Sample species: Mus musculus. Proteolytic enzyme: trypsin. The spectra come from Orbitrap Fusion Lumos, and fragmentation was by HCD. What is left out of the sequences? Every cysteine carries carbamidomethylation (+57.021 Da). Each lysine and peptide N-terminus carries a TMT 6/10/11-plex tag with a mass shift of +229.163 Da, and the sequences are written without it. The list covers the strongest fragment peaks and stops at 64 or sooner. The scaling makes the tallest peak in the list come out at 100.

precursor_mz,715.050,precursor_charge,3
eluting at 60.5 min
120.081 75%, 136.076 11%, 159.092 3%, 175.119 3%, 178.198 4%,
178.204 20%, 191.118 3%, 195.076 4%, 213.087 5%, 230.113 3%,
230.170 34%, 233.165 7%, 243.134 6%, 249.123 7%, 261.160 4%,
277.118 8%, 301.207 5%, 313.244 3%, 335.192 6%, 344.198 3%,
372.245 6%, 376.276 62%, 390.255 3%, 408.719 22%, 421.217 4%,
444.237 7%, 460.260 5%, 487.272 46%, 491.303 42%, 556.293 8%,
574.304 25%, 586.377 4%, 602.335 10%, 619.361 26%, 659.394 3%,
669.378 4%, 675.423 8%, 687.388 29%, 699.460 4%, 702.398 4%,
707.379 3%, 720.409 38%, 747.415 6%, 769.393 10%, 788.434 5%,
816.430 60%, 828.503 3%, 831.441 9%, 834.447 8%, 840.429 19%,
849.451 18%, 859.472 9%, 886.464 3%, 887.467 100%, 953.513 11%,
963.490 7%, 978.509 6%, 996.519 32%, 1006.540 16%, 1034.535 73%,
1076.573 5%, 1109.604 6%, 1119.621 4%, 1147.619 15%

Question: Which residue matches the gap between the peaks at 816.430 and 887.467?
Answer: A gap of 71.037 fits alanine (A), residue mass 71.037.

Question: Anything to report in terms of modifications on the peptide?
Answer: Yes, this peptide carries deamidation on N3.

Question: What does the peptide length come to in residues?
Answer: 15 amino acid residues.

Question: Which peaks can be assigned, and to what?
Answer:
376.276 y1
491.303 y2
619.361 y3
720.409 y4
849.451 y5
996.519 y6
1109.604 y7
301.207 b1
372.245 b2
487.272 b3
574.304 b4
687.388 b5
816.430 b6
887.467 b7
1034.535 b8
1147.619 b9
602.335 y3-NH3
702.398 y4-H2O
831.441 y5-H2O
978.509 y6-H2O
556.293 b4-H2O
669.378 b5-H2O
659.394 a5
788.434 a6
859.472 a7
1006.540 a8
1119.621 a9
230.113 int(TQ)
233.165 int(FI-CO)
243.134 int(LE)
249.123 int(FE-CO)
261.160 int(FI)
277.118 int(FE)
120.081 imm. F
230.170 tag ion

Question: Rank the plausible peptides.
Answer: AAN(+0.98)SLEAFIFETQDK [near certain]

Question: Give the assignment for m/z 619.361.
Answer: m/z 619.361 represents y3, namely the last 3 residues (QDK), charge 1+.